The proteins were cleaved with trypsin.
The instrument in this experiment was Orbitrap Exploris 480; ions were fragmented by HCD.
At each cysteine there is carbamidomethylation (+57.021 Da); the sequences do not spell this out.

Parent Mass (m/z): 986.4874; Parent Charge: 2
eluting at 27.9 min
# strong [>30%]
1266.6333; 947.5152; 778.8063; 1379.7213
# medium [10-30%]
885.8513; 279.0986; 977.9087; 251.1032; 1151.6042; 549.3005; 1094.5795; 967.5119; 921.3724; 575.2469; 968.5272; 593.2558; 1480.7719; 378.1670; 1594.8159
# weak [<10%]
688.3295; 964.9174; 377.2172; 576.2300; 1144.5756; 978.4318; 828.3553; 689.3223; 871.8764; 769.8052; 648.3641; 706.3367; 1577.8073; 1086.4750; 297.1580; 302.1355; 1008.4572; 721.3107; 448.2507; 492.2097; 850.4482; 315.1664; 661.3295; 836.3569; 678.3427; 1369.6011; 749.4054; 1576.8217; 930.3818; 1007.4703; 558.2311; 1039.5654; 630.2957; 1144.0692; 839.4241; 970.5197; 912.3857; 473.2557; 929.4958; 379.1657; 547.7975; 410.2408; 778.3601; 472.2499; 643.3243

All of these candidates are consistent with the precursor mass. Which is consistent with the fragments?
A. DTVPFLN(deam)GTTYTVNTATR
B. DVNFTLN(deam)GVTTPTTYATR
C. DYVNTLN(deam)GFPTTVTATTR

C, sequence DYVNTLN(deam)GFPTTVTATTR.

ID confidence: 0.99
Peaks accounted for: a2 251.1032; b2 279.0986; internal VNT-H2O 297.1580; internal VNT 315.1664; y3 377.2172; b3 378.1670; y4 448.2507; b4 492.2097; y10++ 547.7975; y5 549.3005; b5-H2O 575.2469; b5-NH3 576.2300; b5 593.2558; y6 648.3641; a6 678.3427; b6-H2O 688.3295; b6-NH3 689.3223; b6 706.3367; y7 749.4054; y8 850.4482; y9-H2O 929.4958; y9 947.5152; y10 1094.5795; y11 1151.6042; y12 1266.6333; y13 1379.7213; y14 1480.7719; y15-H2O 1576.8217; y15-NH3 1577.8073; y15 1594.8159